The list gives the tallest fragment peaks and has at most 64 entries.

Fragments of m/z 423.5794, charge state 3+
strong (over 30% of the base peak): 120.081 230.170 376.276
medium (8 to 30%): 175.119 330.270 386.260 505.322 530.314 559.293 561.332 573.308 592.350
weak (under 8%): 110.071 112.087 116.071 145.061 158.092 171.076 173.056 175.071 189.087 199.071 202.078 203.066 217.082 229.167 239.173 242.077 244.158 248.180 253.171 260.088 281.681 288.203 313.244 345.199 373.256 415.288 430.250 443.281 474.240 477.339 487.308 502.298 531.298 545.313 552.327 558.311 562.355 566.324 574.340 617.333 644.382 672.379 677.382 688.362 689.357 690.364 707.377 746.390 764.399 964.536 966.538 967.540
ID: FK(tmt)GDSEK(tmt) (firm)
Elemental formula: C51[13C]8H95N11[15N]2O17
Cleavages seen: 6 of 6
Precursor neutral mass: 1267.716 Da
Residues the ladder does not order: none
Fragment matches:
mz,ion
120.08,imm F
230.17,tag ion
376.28,y1
592.35,y3
505.32,y2
561.33,y6^2
530.31,int(K(tmt)GD)
487.31,y2-H2O
677.38,b4
189.09,int(SE-CO)
552.33,y6-H2O^2
562.36,b3
173.06,int(GD)
574.34,y3-H2O
244.16,y2-H2O^2
253.17,b2^2
217.08,int(SE)
707.38,y4
415.29,int(K(tmt)G)
175.07,int(DS-CO)
203.07,int(DS)
145.06,int(GD-CO)
260.09,int(GDS)
242.08,int(GDS-H2O)
477.34,a2
281.68,b3^2
199.07,int(SE-H2O)

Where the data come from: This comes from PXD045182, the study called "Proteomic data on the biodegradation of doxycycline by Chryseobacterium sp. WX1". Organism: Chryseobacterium sp. P567. Sample conditions: strain: WX1; material: cells; time: 24 h; medium: doxycycline degradation medium. Proteolysis: trypsin. Peptides were fragmented with HCD and the spectra were recorded on Orbitrap Exploris 480.